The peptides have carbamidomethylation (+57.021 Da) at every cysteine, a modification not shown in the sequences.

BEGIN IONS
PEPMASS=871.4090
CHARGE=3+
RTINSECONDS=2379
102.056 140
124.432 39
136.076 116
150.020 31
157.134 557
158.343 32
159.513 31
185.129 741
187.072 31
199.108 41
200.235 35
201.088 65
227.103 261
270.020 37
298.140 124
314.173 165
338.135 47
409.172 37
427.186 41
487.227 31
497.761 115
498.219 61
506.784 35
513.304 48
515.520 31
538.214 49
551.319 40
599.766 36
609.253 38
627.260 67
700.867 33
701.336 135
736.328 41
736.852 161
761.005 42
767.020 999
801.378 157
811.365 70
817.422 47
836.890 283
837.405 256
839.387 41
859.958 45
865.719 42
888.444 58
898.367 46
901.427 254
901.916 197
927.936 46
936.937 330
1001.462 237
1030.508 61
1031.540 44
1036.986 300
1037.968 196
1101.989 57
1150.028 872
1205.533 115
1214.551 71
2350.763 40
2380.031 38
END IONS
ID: ALEPEAEAEAEAGAGGEAAAEEGAAGRK
Certainty: 90%
Formula: C106H170N32O45 | Calculated monoisotopic mass: 2611.1998 Da | Precursor mass error: +2.1 ppm | Matched intensity: 77% | Cleavages seen: 13 of 27 | Protein: Zinc finger protein 653 (ZNF653, Q96CK0) | Position in protein: 5-32 | Organism: Homo sapiens
Peak annotations: 767.02 [y25^3]; 1150.03 [y25^2]; 185.13 [b2]; 157.13 [a2]; 936.94 [y21^2]; 1036.99 [y23^2]; 836.89 [y19^2]; 227.10 [internal EP]; 901.43 [y20^2]; 1001.46 [y22^2]; 314.17 [b3]; 736.85 [y17^2]; 801.38 [y18^2]; 102.06 [E immonium]; 701.34 [y16^2]; 298.14 [internal PEA]; 1205.53 [y26-H2O^2]; 1214.55 [y26^2]; 627.26 [internal PEAEAE]; 201.09 [internal EA]; 1030.51 [y11]; 498.22 [internal PEAEA]; 888.44 [y9]; 817.42 [y8]; 927.94 [y21-H2O^2]; 865.72 [prec-NH3^3]; 199.11 [internal EP-CO]; 427.19 [internal EPEA]; 187.07 [internal GE]

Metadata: Taxon: Homo sapiens. Experimental condition: strain: HEK293T; medium: DMEM with 10% fetal calf serum and 2 mM glutamine; method: Q Exactive, HCD, label-free. Proteins were cut into peptides with trypsin. Peptides were fragmented with HCD.